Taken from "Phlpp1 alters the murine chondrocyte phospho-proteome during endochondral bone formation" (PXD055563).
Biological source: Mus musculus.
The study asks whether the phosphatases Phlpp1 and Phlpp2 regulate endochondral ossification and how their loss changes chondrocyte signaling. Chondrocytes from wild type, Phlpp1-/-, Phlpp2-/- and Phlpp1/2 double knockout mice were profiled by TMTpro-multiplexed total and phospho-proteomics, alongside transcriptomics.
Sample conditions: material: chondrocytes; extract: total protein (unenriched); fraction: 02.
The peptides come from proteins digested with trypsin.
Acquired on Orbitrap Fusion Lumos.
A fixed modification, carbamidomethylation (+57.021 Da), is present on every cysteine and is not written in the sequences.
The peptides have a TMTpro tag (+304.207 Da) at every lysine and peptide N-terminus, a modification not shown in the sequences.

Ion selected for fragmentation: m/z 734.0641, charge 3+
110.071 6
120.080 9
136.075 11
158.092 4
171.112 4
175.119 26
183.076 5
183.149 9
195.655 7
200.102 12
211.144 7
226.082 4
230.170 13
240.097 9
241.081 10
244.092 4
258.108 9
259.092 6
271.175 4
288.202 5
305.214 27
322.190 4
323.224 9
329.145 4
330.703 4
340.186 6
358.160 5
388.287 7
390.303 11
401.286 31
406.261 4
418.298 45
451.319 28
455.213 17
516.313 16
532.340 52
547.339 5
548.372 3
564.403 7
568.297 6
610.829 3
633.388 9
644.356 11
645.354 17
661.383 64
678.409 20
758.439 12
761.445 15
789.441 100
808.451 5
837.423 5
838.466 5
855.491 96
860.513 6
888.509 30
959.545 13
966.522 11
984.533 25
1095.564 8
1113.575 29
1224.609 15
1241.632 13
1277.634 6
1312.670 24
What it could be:
  LNEQVAQEEPLEDLLR (prob. 99%)
Calculated mass: 2199.1708 Da; Share of listed intensity explained: 84%; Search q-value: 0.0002; Protein match: Protein RRP5 homolog (Pdcd11, Q6NS46); Order taken from the database: none
What each peak is: y1 at 175.119, y2 at 288.202, y3 at 401.286, y4 at 516.313, y5 at 645.354, y6 at 758.439, y7 at 855.491, y8 at 984.533, y9 at 1113.575, y10 at 1241.632, y11 at 1312.670, b1 at 418.298, b2 at 532.340, b3 at 661.383, b4 at 789.441, b5 at 888.509, b6 at 959.545, y1-NH3 at 158.092, y2-NH3 at 271.175, y7-NH3 at 838.466, y8-H2O at 966.522, y9-H2O at 1095.564, y10-NH3 at 1224.609, b3-NH3 at 644.356, a1 at 390.303, a3 at 633.388, a4 at 761.445, a5 at 860.513, VA internal at 171.112, PL-CO internal at 183.149, AQ internal at 200.102, PL internal at 211.144, NE-H2O internal at 226.082, EQ-H2O internal at 240.097, EE-H2O internal at 241.081, NE internal at 244.092, EQ internal at 258.108, EE internal at 259.092, AQE internal at 329.145, EPL internal at 340.186, LED internal at 358.160, PLED internal at 455.213, PLEDL internal at 568.297, tag ion at 305.214